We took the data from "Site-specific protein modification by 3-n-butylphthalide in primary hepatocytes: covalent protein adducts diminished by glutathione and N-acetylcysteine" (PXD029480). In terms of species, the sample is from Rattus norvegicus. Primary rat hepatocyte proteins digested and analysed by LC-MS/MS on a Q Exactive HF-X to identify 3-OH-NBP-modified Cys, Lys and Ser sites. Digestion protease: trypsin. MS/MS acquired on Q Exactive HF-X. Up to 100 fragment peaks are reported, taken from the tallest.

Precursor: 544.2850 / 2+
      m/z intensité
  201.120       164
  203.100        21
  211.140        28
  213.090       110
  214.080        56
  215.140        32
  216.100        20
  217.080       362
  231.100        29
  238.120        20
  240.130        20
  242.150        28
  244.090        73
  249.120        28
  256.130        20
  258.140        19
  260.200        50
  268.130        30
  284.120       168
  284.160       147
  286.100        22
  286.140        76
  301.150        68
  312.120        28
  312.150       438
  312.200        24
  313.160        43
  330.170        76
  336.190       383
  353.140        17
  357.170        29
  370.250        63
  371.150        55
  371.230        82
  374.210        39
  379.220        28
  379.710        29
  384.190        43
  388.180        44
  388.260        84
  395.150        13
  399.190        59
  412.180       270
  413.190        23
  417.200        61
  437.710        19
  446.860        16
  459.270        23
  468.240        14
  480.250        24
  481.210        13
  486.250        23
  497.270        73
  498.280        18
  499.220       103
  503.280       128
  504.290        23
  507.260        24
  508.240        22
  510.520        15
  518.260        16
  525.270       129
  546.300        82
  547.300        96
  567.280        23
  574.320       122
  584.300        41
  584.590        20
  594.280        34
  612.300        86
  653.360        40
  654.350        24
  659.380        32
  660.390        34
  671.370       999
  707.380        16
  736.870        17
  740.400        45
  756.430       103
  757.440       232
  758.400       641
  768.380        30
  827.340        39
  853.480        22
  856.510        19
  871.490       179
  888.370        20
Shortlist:
- DTLSPADQLK, probability 99%
PTMs: none
Elemental formula: C46H78N12O18
Intensity explained: 61%
Backbone bonds with an ion: 7 of 9
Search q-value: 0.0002
Protein's organism: Rattus norvegicus
Neutral mass: 1086.555 Da
Order not shown by the fragments: D1-T2, L9-K10
Ion assignments:
y6 671.370
y7 758.400
b3-H2O 312.150
y6^2 336.190
b2 217.080
int PADQ 412.180
y8 871.490
int PADQL 525.270
y4 503.280
y5 574.320
y3 388.260
y3-NH3 371.230
b3 330.170
b4 417.200
b4-H2O 399.190
y2 260.200
y7-H2O 740.400
y6-H2O 653.360
int TL 215.140
y7^2 379.710
int QL 242.150
y6-NH3 654.350
b6-H2O 567.280
y4-NH3 486.250
y8-H2O 853.480
int SPA-H2O 238.120
int SPA 256.130